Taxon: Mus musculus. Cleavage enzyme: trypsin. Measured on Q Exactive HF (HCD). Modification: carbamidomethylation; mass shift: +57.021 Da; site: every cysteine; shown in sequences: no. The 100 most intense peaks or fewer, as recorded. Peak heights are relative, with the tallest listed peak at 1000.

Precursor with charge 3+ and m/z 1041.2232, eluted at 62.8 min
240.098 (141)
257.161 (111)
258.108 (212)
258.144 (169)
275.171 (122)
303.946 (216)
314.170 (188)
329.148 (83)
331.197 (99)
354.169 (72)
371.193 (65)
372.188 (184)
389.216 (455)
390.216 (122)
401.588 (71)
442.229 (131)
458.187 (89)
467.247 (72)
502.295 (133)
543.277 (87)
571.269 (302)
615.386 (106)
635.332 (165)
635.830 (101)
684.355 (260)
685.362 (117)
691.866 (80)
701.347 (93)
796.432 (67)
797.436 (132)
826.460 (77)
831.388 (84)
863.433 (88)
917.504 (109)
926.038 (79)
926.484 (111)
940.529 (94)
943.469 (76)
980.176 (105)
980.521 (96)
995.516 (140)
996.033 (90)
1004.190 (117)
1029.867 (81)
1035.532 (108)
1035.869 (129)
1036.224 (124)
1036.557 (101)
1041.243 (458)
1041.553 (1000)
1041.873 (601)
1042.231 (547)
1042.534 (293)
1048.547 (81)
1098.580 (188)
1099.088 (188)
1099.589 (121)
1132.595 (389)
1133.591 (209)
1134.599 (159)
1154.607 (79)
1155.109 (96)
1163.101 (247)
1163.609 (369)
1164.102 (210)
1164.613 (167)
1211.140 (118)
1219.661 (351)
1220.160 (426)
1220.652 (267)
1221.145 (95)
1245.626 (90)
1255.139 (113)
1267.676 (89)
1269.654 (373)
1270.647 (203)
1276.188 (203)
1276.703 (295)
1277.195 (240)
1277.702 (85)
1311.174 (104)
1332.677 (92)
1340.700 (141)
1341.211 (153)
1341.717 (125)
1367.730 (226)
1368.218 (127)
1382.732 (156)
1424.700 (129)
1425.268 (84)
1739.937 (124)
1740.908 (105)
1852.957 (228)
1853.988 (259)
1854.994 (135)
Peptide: LAEQELIETSERVQLLHSQNTSLINQK (99%)
Formula: C133H225N39O47; Precursor mass error: +2.0 ppm; Explained intensity: 58%; Cleavages seen: 14 of 26; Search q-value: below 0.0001; Order not fixed by the main ion series: L1-E3, T9-L15, S18-Q19, N20-S22, Q26-K27
Fragment assignments:
y3: 389.216
y21 2+ isotope: 1220.160
y10: 1132.595
y11: 1269.654
y20 2+ isotope: 1163.609
y21 2+: 1219.661
b5: 571.269
y21 2+ 2nd isotope: 1220.652
b6: 684.355
y20 2+: 1163.101
int EQ: 258.108
y20 2+ 2nd isotope: 1164.102
y10 isotope: 1133.591
y11 isotope: 1270.647
y22 2+: 1276.188
b3: 314.170
y19 2+: 1098.580
y19 2+ isotope: 1099.088
y3-NH3: 372.188
y2-NH3: 258.144
y20 2+ 3rd isotope: 1164.613
y11 2+: 635.332
y10 2nd isotope: 1134.599
y12: 1382.732
y23 2+ isotope: 1341.211
y23 2+: 1340.700
int EQ-H2O: 240.098
b17 2+: 995.516
y4: 502.295
b7: 797.436
b4: 442.229
p-NH3 3+ isotope: 1035.869
y23 2+ 2nd isotope: 1341.717
b15: 1739.937
y3 isotope: 390.216
y2: 275.171
y19 2+ 2nd isotope: 1099.589
y21-NH3 2+: 1211.140
b6 isotope: 685.362
y2-H2O: 257.161
b8: 926.484
y8: 917.504
p-NH3 3+: 1035.532
y5: 615.386
y11 2+ isotope: 635.830
y20-NH3 2+ isotope: 1155.109
y21 2+ 3rd isotope: 1221.145
y17-NH3 2+: 996.033
b22-NH3 2+: 1245.626
int AEQE: 458.187
y22-NH3 2+: 1267.676
a5: 543.277
int AEQ: 329.148
y12 2+: 691.866
y20-NH3 2+: 1154.607
int QEL: 371.193